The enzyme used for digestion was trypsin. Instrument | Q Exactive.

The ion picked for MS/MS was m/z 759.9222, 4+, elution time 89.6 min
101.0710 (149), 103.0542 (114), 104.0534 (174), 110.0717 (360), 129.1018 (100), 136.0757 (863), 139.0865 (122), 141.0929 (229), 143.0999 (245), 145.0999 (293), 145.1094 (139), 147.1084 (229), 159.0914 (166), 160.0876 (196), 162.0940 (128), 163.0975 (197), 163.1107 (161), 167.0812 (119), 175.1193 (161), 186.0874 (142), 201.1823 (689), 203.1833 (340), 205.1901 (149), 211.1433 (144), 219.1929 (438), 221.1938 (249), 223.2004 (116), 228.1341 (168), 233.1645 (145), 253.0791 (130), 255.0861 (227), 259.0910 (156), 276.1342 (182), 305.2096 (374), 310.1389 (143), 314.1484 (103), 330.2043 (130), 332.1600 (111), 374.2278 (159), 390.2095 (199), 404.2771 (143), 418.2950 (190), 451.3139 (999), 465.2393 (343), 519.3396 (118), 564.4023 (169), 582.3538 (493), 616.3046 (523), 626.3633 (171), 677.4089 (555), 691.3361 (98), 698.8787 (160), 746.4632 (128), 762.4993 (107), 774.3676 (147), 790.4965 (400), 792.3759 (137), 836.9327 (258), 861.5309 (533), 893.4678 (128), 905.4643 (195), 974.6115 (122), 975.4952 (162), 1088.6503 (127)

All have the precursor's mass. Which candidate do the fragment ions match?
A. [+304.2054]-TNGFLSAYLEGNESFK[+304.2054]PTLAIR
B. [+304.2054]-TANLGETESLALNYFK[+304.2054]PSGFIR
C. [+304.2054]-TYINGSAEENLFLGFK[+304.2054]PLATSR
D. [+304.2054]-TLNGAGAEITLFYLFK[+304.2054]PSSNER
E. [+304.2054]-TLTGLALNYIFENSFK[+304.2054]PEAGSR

Chosen: E ([+304.2054]-TLTGLALNYIFENSFK[+304.2054]PEAGSR). Ion types: b and y; matched: 1 for A, 1 for B, 1 for C, 2 for D and 13 for E.

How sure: confident
Marked peaks:
175.1193  y1 +R
160.0876  y3^2 +GS
390.2095  y4 +A
616.3046  y6 +PE
698.8787  y10^2
836.9327  y12^2 +FE
893.4678  y13^2 +I
519.3396  b2 +[+304.2054]-TL
677.4089  b4 +TG
790.4965  b5 +L
861.5309  b6 +A
974.6115  b7 +L
1088.6503  b8 +N
762.4993  a5
136.0757  imm Y
305.2096  whole tag